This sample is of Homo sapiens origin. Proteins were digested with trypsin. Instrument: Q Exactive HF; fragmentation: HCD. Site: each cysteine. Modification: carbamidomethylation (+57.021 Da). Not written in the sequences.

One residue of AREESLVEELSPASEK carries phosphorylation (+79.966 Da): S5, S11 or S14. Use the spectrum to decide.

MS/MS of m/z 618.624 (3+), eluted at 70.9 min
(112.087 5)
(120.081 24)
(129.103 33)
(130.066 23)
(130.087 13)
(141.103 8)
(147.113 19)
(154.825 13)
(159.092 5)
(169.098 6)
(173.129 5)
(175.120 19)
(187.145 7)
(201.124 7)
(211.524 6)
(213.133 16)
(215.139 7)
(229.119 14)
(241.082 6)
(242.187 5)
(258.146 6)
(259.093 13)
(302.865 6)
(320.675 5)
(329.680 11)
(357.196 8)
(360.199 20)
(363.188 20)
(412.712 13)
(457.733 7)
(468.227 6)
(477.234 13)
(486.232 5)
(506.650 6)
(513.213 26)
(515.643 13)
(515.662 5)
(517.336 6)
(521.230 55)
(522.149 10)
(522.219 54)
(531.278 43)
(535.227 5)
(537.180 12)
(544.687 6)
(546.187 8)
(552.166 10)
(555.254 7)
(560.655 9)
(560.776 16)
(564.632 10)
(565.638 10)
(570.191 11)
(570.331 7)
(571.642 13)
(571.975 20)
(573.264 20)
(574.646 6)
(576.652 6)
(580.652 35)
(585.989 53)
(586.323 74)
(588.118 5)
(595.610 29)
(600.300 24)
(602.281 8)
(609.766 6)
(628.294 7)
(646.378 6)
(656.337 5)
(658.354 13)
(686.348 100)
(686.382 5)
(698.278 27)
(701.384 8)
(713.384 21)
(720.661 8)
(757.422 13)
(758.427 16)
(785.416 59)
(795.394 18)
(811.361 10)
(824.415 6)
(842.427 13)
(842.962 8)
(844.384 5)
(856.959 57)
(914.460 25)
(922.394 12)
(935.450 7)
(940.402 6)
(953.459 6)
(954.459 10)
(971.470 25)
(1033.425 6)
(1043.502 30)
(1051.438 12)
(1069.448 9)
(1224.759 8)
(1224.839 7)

The location is S11: AREESLVEELS(ph)PASEK. Supporting ion data: y(3) at 363.188 and y(5) at 531.278. Fit: S11, not S14. Supporting ion data: b(6) at 686.348, b(7) at 785.416 and b(9) at 1043.502. Fit: S11, not S5.

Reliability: 99%
Explained peaks: imm. R-NH3 = 112.087 | y(1)-H2O = 129.103 | y(1)-NH3 = 130.087 | y(1) = 147.113 | y(2)-H2O = 258.146 | y(7)-H3PO4²⁺ = 357.196 | y(3) = 363.188 | b(8)²⁺ = 457.733 | b(4) = 486.232 | y(5) = 531.278 | y(9)²⁺ = 535.227 | b(5)-H2O = 555.254 | b(5) = 573.264 | y(6)-H3PO4 = 600.300 | a(6) = 658.354 | b(6) = 686.348 | y(6) = 698.278 | y(7)-H3PO4 = 713.384 | a(7) = 757.422 | b(7) = 785.416 | y(7) = 811.361 | y(8)-H3PO4 = 842.427 | b(8) = 914.460 | y(8)-H2O = 922.394 | y(8) = 940.402 | y(9)-H3PO4 = 971.470 | b(9) = 1043.502 | y(9)-H2O = 1051.438 | y(9) = 1069.448